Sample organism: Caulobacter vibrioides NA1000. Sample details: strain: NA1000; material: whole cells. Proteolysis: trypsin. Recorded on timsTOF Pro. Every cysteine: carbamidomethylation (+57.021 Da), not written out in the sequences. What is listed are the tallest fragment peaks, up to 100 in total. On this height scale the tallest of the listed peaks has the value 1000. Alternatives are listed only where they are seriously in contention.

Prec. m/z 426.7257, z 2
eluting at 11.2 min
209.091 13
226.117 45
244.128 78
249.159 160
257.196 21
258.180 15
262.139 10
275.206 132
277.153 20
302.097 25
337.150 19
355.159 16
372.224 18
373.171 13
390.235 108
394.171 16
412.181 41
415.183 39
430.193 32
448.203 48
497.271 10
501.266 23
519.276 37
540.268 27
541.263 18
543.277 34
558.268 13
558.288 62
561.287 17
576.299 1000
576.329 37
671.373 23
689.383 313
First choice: YIGEDKK
Confidence: very strong
Chemical formula: C38H61N9O13
Calculated monoisotopic mass: 851.4389 Da
Mass error: -2.4 ppm
From protein: Uncharacterized protein (CCNA_00398, A0A0H3C6R0)
Measured neutral mass: 851.437 Da
Order not shown by the fragments: none
Annotated peaks: 576.299 y5, 689.383 y6, 249.159 a2, 275.206 y2, 390.235 y3, 244.128 int. DK, 558.288 y5-18, 415.183 int. IGED, 519.276 y4, 430.193 int. GEDK, 302.097 int. GED, 671.373 y6-18, 501.266 y4-18, 257.196 y2-18, 277.153 b2, 372.224 y3-18, 355.159 int. EDK-18, 258.180 y2-17, 373.171 int. EDK